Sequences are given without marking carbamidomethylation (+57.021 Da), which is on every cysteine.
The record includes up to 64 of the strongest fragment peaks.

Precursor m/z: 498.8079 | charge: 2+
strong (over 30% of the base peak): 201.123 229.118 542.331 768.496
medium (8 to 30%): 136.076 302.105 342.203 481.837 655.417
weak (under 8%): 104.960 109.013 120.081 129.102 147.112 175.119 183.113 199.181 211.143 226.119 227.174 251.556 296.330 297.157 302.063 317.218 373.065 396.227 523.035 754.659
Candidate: DIILPQAVK (confidence 99%)
Mods: none; Chemical formula: C46H81N11O13; Calculated mass: 995.6015 Da; Error: -0.3 ppm; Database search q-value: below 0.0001; Protein match: Arginine ABC transporter permease (BSQ50_11605, A0A3Q8CQ60); Position in protein: 138-146; Protein's organism: Liquorilactobacillus nagelii
Peaks accounted for: y1-H2O (129.102), y1 (147.112), II-CO internal (199.181), a2 (201.123), LP internal (211.143), PQ internal (226.119), II internal (227.174), b2 (229.118), PQA internal (297.157), y3 (317.218), b3 (342.203), PQAV internal (396.227), y5 (542.331), y6 (655.417), y7 (768.496)

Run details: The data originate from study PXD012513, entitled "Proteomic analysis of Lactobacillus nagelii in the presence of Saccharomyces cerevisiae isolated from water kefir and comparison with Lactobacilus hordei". The sample: organism: Liquorilactobacillus hordei; strain: TMW 1.1822; material: whole culture cells; treatment: none (single culture); time: 10 hour; medium: water kefir medium. The digest was prepared with trypsin. Acquisition: HCD on Q Exactive HF.